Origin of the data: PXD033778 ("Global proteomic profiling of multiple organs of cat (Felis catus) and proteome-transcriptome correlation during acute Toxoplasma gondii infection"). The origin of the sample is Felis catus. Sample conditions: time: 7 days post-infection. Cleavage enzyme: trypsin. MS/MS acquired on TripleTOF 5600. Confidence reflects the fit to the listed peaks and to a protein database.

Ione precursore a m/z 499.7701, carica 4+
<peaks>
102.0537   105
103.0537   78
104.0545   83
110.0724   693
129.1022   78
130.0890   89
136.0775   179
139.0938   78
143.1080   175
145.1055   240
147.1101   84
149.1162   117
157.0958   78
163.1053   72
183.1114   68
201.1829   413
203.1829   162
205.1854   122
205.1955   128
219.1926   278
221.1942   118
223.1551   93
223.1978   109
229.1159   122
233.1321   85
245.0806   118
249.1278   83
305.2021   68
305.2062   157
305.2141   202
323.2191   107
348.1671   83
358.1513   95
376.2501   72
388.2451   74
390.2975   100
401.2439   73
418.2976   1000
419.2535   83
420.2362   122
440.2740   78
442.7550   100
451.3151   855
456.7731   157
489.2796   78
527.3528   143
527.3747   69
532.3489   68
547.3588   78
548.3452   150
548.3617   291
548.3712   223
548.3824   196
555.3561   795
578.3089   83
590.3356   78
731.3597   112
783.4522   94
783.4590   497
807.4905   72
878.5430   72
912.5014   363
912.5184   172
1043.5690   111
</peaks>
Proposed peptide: [+304.2054]-LHIDEMEFEPK[+304.2054]
Reliability: almost certain
Elemental formula: C76[13C]14H142N20[15N]2O26S; Monoisotopic mass: 1995.0597 Da; Bonds covered: 7 of 10; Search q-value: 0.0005; Protein's organism: Felis catus
Ion assignments: 102.0537 = immonium E | 104.0545 = immonium M | 110.0724 = immonium H | 305.2141 = whole tag | 390.2975 = a1 | 418.2976 = b1 | 451.3151 = y1 | 527.3528 = a2 | 548.3712 = y2 | 555.3561 = b2 | 783.4590 = b4 | 912.5014 = b5 | 1043.5690 = b6